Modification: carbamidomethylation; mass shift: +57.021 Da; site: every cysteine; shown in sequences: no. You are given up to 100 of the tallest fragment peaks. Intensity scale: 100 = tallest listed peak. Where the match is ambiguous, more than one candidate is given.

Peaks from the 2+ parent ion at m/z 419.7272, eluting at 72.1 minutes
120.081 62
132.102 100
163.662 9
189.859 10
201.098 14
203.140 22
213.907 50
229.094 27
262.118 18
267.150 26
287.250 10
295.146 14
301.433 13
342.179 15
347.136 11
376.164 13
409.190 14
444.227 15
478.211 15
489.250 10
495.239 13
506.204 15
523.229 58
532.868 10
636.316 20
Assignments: y1+ (132.10), y2+ (203.14), b2+ (295.15), b3+ (409.19), b4+ (523.23), b5+ (636.32), b4-NH3+ (506.20), a2+ (267.15), a4+ (495.24), int(NN-CO) (201.10), int(NN) (229.09), int(FN) (262.12), int(NNL) (342.18), int(FNN) (376.16), int(FNNL) (489.25), imm(F) (120.08)
Best candidate: FFNNLAL
Probability: 0.98
Mods: none; Chemical formula: C41H59N9O10; Calculated mass: 837.4385 Da; Precursor error: +1.6 ppm; Matched intensity: 75%; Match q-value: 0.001; Precursor neutral mass: 837.440 Da

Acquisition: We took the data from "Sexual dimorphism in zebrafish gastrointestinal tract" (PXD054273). Derived from Danio rerio. Sample details: material: gastrointestinal tract. Enzymatic digestion was performed using trypsin. Instrument: Q Exactive HF, HCD.